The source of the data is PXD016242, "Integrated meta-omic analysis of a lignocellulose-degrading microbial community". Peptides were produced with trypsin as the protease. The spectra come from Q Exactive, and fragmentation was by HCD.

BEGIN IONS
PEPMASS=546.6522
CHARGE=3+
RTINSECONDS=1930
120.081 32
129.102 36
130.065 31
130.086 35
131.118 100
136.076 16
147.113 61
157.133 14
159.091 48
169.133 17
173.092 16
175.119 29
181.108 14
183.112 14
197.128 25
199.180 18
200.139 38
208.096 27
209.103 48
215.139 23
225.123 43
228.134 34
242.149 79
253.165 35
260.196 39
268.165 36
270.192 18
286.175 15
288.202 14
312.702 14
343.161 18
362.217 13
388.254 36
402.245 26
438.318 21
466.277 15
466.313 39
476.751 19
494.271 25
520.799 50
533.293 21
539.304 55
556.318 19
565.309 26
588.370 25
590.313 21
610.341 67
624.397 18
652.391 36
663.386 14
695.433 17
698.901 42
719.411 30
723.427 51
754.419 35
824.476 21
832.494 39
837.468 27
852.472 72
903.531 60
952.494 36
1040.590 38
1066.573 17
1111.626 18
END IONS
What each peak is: 147.113 (y1 +K), 260.196 (y2 +I), 388.254 (y4 +GA), 588.370 (y6 +SI), 719.411 (y7 +M), 832.494 (y8 +L), 903.531 (y9 +A), 1040.590 (y10 +H), 520.799 (y10++), 1111.626 (y11 +A), 556.318 (y11++), 663.386 (y13++ +TL), 698.901 (y14++ +A), 242.149 (b2 +LQ), 129.102 (y1-H2O), 130.086 (y1-NH3), 286.175 (y6-NH3++), 754.419 (y15-NH3++), 225.123 (b2-NH3)
Possible sequences: {"LQATLAHALMSIGAIK": "very high"}
Mods: none
Calculated monoisotopic mass: 1636.9334 Da
Bond coverage: 11 of 15
Species: Acetivibrio thermocellus
Measured neutral mass: 1636.935 Da
Stretches of unproven order: L1-Q2, T4-L5, S11-I12, G13-A14